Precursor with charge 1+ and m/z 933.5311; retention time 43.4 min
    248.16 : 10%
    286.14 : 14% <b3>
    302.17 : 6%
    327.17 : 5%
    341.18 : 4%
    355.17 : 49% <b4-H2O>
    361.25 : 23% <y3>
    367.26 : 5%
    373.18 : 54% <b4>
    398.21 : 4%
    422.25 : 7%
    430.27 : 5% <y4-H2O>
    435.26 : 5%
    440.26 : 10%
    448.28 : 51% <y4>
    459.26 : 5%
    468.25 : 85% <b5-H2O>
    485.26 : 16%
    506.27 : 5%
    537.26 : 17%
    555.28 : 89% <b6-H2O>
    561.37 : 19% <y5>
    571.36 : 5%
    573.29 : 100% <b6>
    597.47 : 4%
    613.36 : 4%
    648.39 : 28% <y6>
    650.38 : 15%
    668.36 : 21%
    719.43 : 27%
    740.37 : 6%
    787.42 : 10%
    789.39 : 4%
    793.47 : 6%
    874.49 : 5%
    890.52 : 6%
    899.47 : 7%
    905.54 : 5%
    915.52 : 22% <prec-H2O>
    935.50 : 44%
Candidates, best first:
#1 GLDSLSKLT (confidence 90%)
Modified residues: none
Explained intensity: 67%
Backbone bonds with an ion: 4 of 8
Order not fixed by the main ion series: G1-D3, K7-T9

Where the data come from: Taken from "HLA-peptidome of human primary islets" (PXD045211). In terms of species, the sample is from Homo sapiens. The study asks how interferon-alpha changes the HLA class I peptide repertoire presented by pancreatic beta cells, relevant to type 1 diabetes. This dataset holds the validation arm: HLA-I-bound peptides eluted from untreated primary human islet preparations from two non-diabetic donors, each injected twice. Undigested sample; no protease applied. Data were collected on timsTOF SCP.